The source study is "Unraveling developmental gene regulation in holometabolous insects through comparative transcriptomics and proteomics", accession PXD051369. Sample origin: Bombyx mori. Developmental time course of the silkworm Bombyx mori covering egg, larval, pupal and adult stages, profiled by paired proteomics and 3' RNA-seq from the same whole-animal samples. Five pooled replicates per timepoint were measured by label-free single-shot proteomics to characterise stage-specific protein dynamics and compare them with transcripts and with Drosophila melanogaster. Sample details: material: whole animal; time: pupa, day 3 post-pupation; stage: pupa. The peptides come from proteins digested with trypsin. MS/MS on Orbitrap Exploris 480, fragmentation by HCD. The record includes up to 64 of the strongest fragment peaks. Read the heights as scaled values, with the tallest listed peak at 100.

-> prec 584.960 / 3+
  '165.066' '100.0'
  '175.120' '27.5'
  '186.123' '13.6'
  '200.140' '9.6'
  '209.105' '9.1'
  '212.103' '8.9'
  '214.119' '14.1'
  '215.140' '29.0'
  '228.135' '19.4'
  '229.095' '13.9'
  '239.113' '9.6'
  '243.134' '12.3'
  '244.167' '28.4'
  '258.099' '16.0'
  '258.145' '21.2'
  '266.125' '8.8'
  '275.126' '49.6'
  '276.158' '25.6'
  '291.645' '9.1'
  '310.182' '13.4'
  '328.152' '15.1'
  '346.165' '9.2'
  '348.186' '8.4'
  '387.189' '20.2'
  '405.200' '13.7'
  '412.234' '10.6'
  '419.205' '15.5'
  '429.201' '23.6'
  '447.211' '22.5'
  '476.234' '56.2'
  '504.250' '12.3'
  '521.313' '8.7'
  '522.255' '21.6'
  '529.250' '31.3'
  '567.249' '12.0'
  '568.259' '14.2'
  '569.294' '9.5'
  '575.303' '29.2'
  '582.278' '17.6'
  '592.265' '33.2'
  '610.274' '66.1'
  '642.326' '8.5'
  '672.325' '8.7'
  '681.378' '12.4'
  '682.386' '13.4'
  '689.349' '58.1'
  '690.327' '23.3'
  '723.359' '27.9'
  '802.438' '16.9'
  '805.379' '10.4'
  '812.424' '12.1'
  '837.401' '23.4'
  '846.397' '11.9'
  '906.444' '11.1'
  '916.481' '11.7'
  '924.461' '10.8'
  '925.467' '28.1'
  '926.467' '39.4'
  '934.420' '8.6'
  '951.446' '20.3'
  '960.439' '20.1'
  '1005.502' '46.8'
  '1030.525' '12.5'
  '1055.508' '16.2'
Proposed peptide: HHATYINNLNVAEEK [99%]
Mods: none; Chemical formula: C76H117N23O25; Backbone bonds with an ion: 12 of 14; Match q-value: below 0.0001; Precursor neutral mass: 1751.858 Da
Identified fragments:
ion	m/z
int. NV-28	186.123
int. IN-28	200.140
int. HA	209.105
int. NV	214.119
int. IN	228.135
int. NN	229.095
y2-18	258.145
b2	275.126
y2	276.158
b3-18	328.152
b3	346.165
y3-18	387.189
y3	405.200
b7(2+)	419.205
b4-18	429.201
b4	447.211
y4	476.234
y5	575.303
a5	582.278
b5-18	592.265
b5	610.274
y6-17	672.325
y6	689.349
b6	723.359
y7	802.438
b7	837.401
y8	916.481
b8-17	934.420
b8	951.446
y9	1030.525